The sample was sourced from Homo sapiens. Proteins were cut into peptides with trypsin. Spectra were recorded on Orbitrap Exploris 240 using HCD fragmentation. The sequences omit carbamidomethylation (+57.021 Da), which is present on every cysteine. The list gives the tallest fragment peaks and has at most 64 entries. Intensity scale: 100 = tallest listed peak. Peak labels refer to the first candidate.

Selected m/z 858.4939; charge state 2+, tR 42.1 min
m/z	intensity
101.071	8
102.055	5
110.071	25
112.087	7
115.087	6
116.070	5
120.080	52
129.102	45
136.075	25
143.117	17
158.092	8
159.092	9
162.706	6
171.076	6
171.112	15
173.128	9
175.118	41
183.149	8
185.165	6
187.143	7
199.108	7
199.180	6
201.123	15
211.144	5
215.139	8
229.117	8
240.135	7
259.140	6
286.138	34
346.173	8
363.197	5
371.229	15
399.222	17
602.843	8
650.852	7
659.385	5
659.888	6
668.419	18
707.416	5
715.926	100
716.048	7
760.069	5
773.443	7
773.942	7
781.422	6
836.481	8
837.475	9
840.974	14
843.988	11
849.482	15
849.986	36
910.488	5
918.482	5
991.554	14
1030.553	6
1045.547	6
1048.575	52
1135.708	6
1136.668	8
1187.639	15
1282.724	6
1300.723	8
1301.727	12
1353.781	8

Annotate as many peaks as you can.
175.118 [y1], 363.197 [y3], 781.422 [y7], 991.554 [y9], 1048.575 [y10], 602.843 [y11++], 659.385 [y12++], 715.926 [y13++], 773.443 [y14++], 171.112 [b2], 286.138 [b3], 399.222 [b4], 1353.781 [b13], 158.092 [y1-NH3], 259.140 [y2-NH3], 346.173 [y3-NH3], 1030.553 [y10-H2O], 1187.639 [y11-NH3], 1300.723 [y12-NH3], 707.416 [b7-H2O], 143.117 [a2], 371.229 [a4], 849.482 [precursor-H2O++], 849.986 [precursor-NH3++], 173.128 [internal LS-CO], 183.149 [internal PI-CO], 201.123 [internal LS], 211.144 [internal PI], 229.117 [internal ID], 112.087 [imm. R-NH3], 120.080 [imm. F], 659.888 [y12++ isotope], 773.942 [y14++ isotope], 1301.727 [y12-NH3 isotope]

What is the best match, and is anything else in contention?
1. GIDIIRGPILSFASTR - secure

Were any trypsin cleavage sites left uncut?
Uncut after R6; total 1.

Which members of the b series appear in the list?
b2, b3, b4 and b13.

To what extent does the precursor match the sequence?
Theoretical m/z 858.4938; mass error +0.1 ppm.